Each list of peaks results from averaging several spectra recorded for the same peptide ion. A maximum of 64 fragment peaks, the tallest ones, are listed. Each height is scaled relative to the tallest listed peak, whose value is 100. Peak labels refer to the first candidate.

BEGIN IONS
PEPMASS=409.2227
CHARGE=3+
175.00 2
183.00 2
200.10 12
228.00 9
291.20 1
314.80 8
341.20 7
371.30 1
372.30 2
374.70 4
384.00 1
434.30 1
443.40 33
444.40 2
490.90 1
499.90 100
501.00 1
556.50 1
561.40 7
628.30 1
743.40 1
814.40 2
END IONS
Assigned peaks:
- y3 +GSK, 291.20
- y6 +SHI, 628.30
- y6^2, 314.80
- y7 +D, 743.40
- y7^2, 372.30
- y8 +A, 814.40
- y9^2 +A, 443.40
- y10^2 +L, 499.90
- b2 +NL, 228.00
- b3 +L, 341.20
- a2, 200.10
Candidates, best first: {"NLLAADSHIGSK": "99%"}
Mods: none
Elemental formula: C52H88N16O18
Bonds covered: 6 of 11
From protein: Small ribosomal subunit protein uS2B (rps002, Q9P546)
Position in protein: 20-31
Protein's organism: Schizosaccharomyces pombe
Stretches of unproven order: N1-L2, S7-I9, G10-K12

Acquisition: Material from Schizosaccharomyces pombe was analysed. Fragmentation = CID. Low-resolution MS/MS; allow 0.5 m/z on fragment masses.